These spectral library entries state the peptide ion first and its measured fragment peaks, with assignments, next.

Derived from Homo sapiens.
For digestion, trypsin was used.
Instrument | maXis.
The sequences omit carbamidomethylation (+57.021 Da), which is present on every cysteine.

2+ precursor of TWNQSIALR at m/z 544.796
243.114; 6
260.140; 18 (a2)
283.136; 3
288.136; 5 (b2)
359.243; 12 (y3)
396.154; 4
400.264; 3
409.172; 4
472.319; 8 (y4)
483.284; 3
529.794; 4
530.240; 4 (b4)
531.574; 4
540.295; 4
559.357; 34 (y5)
577.297; 6
588.793; 5
629.296; 4
631.371; 6
633.272; 3
645.303; 3
651.341; 4
656.234; 3
670.396; 5 (y6-NH3)
671.403; 9
687.418; 42 (y6)
719.911; 4
784.431; 23 (y7-NH3)
795.450; 5
801.457; 100 (y7)
803.460; 8
805.354; 4
812.429; 6
884.419; 11
970.528; 10 (y8-NH3)
988.592; 8
1054.550; 8
1074.544; 5
1088.494; 6
1090.600; 12
Probability: 99%

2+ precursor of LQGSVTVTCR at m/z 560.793
345.181; 3
354.168; 4
358.194; 4
368.196; 4 (y6++)
436.194; 8 (y3)
441.165; 3
444.210; 3
458.200; 3
476.928; 3
523.278; 4
525.756; 3
528.269; 5
535.267; 13 (y4)
542.770; 4
546.216; 3
562.801; 3
588.293; 5
592.287; 3
594.340; 3
636.316; 36 (y5)
669.343; 3
735.383; 22 (y6)
773.406; 3
822.412; 22 (y7)
835.400; 2
862.427; 6
875.512; 7
879.434; 100 (y8)
904.484; 3
921.456; 3
989.579; 16
990.457; 11 (y9-NH3)
991.476; 10
1007.498; 5 (y9)
1008.482; 4
1009.485; 8
1085.554; 16
1104.564; 4
1120.603; 41
1278.950; 2
Probability: 99%

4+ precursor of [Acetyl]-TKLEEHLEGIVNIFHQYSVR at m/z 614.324
275.139; 9
390.698; 9 (b6++)
418.161; 37
524.284; 19 (y4)
537.241; 13
565.227; 12
567.363; 100
574.322; 16
582.303; 26 (y9++)
607.336; 11
622.317; 11
638.319; 12
652.350; 36 (y5)
653.344; 19
666.430; 22
697.392; 9
704.398; 11
721.894; 9
762.374; 12 (b6-H2O)
781.397; 19 (y13++)
789.397; 45 (y6)
813.492; 25
816.485; 14
819.464; 38
850.542; 13
867.432; 9
928.530; 28
936.470; 24 (y7)
1001.601; 16
1182.350; 10
1192.624; 11 (b10)
1228.652; 22
1230.699; 53
1262.683; 23 (y10)
1415.758; 11 (y12-NH3)
1432.785; 11 (y12)
1812.954; 17
2070.018; 19 (y17)
2097.786; 17
2182.110; 22
Probability: 98%